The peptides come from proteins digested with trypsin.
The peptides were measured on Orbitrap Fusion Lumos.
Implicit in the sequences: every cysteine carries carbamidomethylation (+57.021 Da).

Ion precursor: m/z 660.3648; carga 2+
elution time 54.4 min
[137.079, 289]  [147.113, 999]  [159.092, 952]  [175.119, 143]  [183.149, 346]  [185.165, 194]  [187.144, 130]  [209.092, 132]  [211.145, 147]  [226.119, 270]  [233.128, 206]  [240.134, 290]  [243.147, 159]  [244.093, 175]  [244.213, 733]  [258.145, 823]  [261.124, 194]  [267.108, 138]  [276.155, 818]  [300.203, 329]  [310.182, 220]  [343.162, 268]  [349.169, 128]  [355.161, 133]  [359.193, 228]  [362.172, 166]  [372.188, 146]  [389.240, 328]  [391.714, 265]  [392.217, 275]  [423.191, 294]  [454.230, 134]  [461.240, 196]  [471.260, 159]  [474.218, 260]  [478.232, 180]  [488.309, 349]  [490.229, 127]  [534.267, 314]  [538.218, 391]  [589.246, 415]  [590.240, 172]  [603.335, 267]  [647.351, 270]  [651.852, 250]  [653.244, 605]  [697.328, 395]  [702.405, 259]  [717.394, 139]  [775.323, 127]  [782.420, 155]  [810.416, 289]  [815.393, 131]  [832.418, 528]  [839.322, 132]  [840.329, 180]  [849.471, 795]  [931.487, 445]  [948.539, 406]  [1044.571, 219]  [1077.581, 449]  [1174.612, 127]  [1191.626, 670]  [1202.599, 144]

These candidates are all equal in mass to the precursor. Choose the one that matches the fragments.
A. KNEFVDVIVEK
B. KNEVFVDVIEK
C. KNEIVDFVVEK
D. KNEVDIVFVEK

B, peptide KNEVFVDVIEK.

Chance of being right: 99%
Assignments:
- 147.113: y1
- 258.145: y2-H2O
- 276.155: y2
- 849.471: y7
- 1191.626: y10
- 832.418: b7
- 1077.581: y9
- 931.487: b8
- 948.539: y8
- 488.309: y4
- 389.240: y3
- 226.119: b2-NH3
- 343.162: internal NEV
- 603.335: y5
- 702.405: y6
- 651.852: parent-NH3 2+
- 1044.571: b9
- 461.240: internal VFVD
- 244.093: internal NE
- 362.172: internal FVD
- 471.260: b4
- 243.147: b2
- 372.188: b3
- 717.394: b6
- 454.230: b4-NH3
- 355.161: b3-NH3
- 815.393: b7-NH3
- 490.229: internal NEVF
Probable co-eluting peptide: YPIEHGIVNNWDDM(+15.99)EK [z=3] - b2 261.124, y3 423.191, y4 538.218, y5 653.244, b6 697.328, b7 810.416, y6 839.322